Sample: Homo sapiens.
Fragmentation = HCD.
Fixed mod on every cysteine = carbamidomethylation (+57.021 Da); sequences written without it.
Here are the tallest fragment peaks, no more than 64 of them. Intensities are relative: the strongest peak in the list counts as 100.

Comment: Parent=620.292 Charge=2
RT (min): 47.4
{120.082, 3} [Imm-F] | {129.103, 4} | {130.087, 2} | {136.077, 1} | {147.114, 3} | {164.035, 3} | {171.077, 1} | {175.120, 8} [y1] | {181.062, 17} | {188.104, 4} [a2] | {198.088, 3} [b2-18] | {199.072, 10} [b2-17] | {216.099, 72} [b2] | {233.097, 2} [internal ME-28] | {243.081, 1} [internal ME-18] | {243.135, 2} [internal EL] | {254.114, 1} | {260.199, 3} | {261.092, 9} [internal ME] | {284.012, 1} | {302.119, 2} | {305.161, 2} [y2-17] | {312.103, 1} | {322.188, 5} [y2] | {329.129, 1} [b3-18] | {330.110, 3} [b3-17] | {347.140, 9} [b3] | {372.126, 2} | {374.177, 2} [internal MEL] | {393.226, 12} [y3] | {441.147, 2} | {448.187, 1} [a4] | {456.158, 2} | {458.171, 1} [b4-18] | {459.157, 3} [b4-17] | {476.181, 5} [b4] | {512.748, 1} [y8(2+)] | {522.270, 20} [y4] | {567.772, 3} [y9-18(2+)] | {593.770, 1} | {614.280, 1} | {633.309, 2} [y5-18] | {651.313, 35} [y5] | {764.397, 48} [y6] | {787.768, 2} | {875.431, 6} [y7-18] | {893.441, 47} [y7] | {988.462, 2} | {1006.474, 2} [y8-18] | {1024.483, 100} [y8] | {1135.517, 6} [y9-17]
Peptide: SQMELEEAFR
How sure: 0.99
Mods: none
Molecular formula: C52H82N14O19S
Monoisotopic mass: 1238.5601 Da
Explained intensity: 89%
Taxon: Homo sapiens
Observed mass: 1238.569 Da
Residues the ladder does not order: S1-Q2